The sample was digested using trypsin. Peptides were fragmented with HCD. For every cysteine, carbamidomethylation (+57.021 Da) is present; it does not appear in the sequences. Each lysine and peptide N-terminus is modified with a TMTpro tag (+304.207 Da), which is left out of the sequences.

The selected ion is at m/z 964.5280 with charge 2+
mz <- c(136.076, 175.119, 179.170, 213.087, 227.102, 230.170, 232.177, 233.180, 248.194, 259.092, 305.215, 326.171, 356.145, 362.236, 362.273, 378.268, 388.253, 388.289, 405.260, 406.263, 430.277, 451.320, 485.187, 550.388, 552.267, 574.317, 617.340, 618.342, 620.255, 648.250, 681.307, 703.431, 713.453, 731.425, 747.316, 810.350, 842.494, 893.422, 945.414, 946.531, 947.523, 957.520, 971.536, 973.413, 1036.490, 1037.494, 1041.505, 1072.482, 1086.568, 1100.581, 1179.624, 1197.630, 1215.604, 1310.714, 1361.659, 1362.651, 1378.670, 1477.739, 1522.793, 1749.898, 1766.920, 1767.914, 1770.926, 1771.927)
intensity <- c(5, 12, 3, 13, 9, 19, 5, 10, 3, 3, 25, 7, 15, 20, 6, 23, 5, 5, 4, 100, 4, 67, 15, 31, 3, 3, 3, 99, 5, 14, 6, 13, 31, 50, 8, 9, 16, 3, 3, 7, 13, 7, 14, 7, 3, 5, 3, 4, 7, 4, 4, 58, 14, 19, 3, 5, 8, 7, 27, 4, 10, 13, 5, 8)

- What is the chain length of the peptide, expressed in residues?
  It has 11 residues.

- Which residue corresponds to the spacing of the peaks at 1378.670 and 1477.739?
  Subtraction gives 99.069, which matches the residue mass of valine (V) (99.068).

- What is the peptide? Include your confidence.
  TPDLPEEEYVK
Chance of being right: 99%
Lower-ranked matches: none close

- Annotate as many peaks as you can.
  y(1) 451.32
y(2) 550.39
y(3) 713.45
y(4) 842.49
y(5) 971.54
y(6) 1100.58
y(7) 1197.63
y(8) 1310.71
y(10) 1522.79
b(1) 406.26
b(3) 618.34
b(4) 731.43
b(6) 957.52
b(7) 1086.57
b(8) 1215.60
b(9) 1378.67
b(10) 1477.74
y(7)-H2O 1179.62
a(1) 378.27
a(4) 703.43
int(PD) 213.09
int(PE) 227.10
int(EE) 259.09
int(PDL) 326.17
int(PEE) 356.15
int(PEEE) 485.19
int(PDLPE) 552.27
int(PEEEY) 648.25
int(PDLPEE) 681.31
int(PEEEYV) 747.32
imm. Y 136.08
tag ion 305.22

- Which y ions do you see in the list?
  y1, y2, y3, y4, y5, y6, y7, y8 and y10.

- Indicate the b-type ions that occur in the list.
  b1, b3, b4, b6, b7, b8, b9 and b10.

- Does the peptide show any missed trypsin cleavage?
  None.

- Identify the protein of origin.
  Telomeric repeat-binding factor 2-interacting protein 1 (TERF2IP, Q9NYB0), residues 230 to 240.